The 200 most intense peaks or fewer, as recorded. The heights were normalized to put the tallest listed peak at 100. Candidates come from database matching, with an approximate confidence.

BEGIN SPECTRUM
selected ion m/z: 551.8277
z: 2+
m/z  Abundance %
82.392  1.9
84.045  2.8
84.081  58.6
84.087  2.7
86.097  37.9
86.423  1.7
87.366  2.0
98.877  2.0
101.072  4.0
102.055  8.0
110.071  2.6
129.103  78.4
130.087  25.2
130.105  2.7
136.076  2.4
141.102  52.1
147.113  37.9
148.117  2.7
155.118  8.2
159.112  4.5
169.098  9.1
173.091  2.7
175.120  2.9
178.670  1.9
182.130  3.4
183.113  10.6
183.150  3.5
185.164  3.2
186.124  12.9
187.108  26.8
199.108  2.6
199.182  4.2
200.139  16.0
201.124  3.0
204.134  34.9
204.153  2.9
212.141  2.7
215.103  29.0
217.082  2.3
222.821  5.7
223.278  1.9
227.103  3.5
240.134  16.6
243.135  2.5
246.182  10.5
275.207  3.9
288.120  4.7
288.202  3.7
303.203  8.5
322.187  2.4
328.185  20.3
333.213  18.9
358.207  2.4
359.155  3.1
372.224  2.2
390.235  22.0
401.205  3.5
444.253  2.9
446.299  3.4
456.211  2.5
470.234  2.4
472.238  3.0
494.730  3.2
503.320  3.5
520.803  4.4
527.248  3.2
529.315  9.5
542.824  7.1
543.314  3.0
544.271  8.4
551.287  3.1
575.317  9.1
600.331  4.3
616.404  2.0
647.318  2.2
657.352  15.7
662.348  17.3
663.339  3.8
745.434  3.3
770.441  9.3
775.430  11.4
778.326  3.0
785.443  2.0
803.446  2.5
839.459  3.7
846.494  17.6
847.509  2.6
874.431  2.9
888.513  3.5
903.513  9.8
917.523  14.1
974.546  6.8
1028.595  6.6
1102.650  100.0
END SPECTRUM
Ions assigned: y1 +K = 147.113, y2 +V = 246.182, y3 +S = 333.213, y4 +I = 446.299, y6 +E[Carbamidomethyl]I = 745.434, y8 +TG = 903.513, y9 +A = 974.546, b2 +KA = 200.139, b4 +TG = 358.207, b5 +E[Carbamidomethyl] = 544.271, b6 +I = 657.352, b7 +I = 770.441, y1-H2O = 129.103, y1-NH3 = 130.087, y7-NH3 = 785.443, b2-H2O = 182.130, b2-NH3 = 183.113, b5-NH3 = 527.248, b8-H2O = 839.459, parent-H2O^2 = 542.824, parent-NH3^2 = 543.314, parent = 1102.650, immonium K-NH3 = 84.081, immonium L/I = 86.097, y1-H2O M+1 = 130.105, y1 M+1 = 148.117
Likeliest peptide: KATGE[Carbamidomethyl]IISVK (confidence 0.30); or [Carbamidomethyl]-KATGEIISVK (confidence 0.20); or K[Carbamidomethyl]ATGEIISVK (confidence 0.20); or anything else (confidence 0.30)
Observed mass: 1101.641 Da

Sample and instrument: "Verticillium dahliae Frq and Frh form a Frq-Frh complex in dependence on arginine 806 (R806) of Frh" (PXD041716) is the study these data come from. In terms of species, the sample is from Verticillium dahliae JR2. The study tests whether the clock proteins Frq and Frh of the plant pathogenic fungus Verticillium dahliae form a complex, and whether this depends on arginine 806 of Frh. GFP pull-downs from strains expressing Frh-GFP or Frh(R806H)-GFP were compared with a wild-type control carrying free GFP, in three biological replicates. Conditions of this sample: strain: JR2; material: mycelium; medium: simulated xylem medium; time: 2 days; extract: GFP pull-down eluate. The proteins were cleaved with trypsin. Instrument for these spectra: Q Exactive HF. Note that fragments of known charge are reported as if singly charged.